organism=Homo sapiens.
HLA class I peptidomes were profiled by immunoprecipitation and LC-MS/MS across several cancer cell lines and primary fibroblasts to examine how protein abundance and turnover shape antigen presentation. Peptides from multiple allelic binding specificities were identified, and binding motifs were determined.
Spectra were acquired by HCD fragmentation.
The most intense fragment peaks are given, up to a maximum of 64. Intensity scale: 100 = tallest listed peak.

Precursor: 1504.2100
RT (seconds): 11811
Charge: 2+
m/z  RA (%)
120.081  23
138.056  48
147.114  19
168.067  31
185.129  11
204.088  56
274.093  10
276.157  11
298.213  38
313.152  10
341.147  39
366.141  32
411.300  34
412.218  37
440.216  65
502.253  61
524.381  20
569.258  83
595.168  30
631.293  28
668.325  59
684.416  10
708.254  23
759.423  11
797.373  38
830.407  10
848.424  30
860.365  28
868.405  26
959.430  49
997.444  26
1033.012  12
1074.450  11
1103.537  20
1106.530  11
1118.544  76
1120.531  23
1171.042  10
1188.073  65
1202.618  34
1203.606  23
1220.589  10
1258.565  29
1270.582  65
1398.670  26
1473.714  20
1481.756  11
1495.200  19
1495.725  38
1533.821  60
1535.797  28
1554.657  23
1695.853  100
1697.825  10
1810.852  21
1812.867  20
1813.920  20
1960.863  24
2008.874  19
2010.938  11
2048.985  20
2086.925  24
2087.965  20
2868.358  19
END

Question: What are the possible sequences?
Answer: [Gln->pyro-Glu]-QGTAVEVEAESLDPTVKPVDVGGDEPEEK, 99%

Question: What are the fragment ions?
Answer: 147.11 y1+ | 276.16 y2+ | 502.25 y4+ | 631.29 y5+ | 860.37 y8+ | 959.43 y9+ | 1074.45 y10+ | 1270.58 y12+ | 1398.67 y13+ | 1695.85 y16+ | 848.42 y16++ | 1810.85 y17+ | 341.15 b4+ | 440.22 b5+ | 569.26 b6+ | 668.33 b7+ | 797.37 b8+ | 868.41 b9+ | 997.44 b10+ | 2048.99 b20+ | 313.15 a4+ | 412.22 a5+ | 1495.20 p-H2O++ | 1495.73 p-NH3++

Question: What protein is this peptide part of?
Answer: Nuclear autoantigenic sperm protein (NASP, P49321), residues 289 to 317.